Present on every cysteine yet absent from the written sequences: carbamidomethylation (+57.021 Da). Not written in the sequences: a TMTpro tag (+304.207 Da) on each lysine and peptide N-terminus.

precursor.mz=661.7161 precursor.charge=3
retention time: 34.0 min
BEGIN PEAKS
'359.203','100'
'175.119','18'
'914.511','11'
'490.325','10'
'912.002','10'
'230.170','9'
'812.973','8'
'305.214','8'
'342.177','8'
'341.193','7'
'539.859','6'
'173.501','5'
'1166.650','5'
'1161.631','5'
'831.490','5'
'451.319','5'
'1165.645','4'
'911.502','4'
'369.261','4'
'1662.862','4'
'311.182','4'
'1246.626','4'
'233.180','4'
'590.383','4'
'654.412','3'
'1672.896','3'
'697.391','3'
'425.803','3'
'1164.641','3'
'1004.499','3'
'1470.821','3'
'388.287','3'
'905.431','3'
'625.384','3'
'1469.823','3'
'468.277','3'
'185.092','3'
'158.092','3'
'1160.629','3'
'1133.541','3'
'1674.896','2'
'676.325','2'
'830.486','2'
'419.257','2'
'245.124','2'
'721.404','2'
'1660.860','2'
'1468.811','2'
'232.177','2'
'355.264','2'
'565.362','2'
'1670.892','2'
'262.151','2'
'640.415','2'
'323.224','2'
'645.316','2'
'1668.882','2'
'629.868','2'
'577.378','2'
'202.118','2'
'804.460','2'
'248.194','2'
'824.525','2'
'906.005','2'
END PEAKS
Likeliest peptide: KLEVTQTTDPSR
Assignment confidence: 0.99
Close rivals: none
Modified residues: only the fixed ones | Chemical formula: C73[13C]14H149N19[15N]4O28 | Matched intensity: 59% | Cleavages seen: 9 of 11 | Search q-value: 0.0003 | Source protein: Seizure 6-like protein 2 (Sez6l2, A6I9J3) | Position in protein: 840-851 | Taxon: Rattus norvegicus | Residues the ladder does not order: T7-D9
Fragment matches: 175.119 = y1 | 262.151 = y2 | 359.203 = y3 | 676.325 = y6 | 905.431 = y8 | 1004.499 = y9 | 1133.541 = y10 | 1246.626 = y11 | 369.261 = b1^2 | 425.803 = b2^2 | 490.325 = b3^2 | 539.859 = b4^2 | 590.383 = b5^2 | 654.412 = b6^2 | 812.973 = b9^2 | 158.092 = y1-NH3 | 245.124 = y2-NH3 | 341.193 = y3-H2O | 342.177 = y3-NH3 | 804.460 = b9-NH3^2 | 185.092 = int. PS | 305.214 = cleaved tag

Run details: Organism: Rattus norvegicus. Experimental condition: material: whole brain. Enzyme used for proteolysis: trypsin. Tandem mass spectra were obtained on Orbitrap Fusion by means of HCD fragmentation.